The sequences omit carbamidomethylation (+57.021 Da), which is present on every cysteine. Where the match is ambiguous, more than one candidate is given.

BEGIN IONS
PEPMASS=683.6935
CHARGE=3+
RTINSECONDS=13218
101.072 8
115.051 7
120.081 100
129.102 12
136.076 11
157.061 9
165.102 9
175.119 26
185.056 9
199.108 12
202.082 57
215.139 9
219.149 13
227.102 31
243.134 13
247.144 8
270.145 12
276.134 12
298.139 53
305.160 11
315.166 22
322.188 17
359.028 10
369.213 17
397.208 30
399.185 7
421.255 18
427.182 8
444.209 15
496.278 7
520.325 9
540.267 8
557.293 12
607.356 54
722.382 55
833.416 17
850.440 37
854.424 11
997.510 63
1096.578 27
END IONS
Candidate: SNLELPEAVVFQDSVVFR (0.99)
PTMs: none
Calculated monoisotopic mass: 2048.0579 Da
Precursor error: +0.4 ppm
Explained intensity: 89%
Taxon: Homo sapiens
Neutral mass: 2048.059 Da
Residues whose order the peaks leave open: S1-N2, P6-A8
Assignments:
120.08 imm F
997.51 y8
202.08 b2
722.38 y6
607.36 y5
298.14 b3-NH3
850.44 y7
227.10 internal-PE
397.21 internal-PEAV
1096.58 y9
175.12 y1
315.17 b3
421.26 y3
833.42 y7-NH3
322.19 y2
444.21 b4
243.13 internal-LE
219.15 internal-VF-CO
199.11 internal-PE-CO
557.29 b5
276.13 internal-FQ
305.16 y2-NH3
854.42 b8
520.33 y4
215.14 internal-LE-CO
185.06 b2-NH3
247.14 internal-VF
540.27 b5-NH3
101.07 imm Q
427.18 b4-NH3
496.28 internal-PEAVV

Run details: The sample was prepared from Homo sapiens. Tandem mass spectra were obtained by HCD.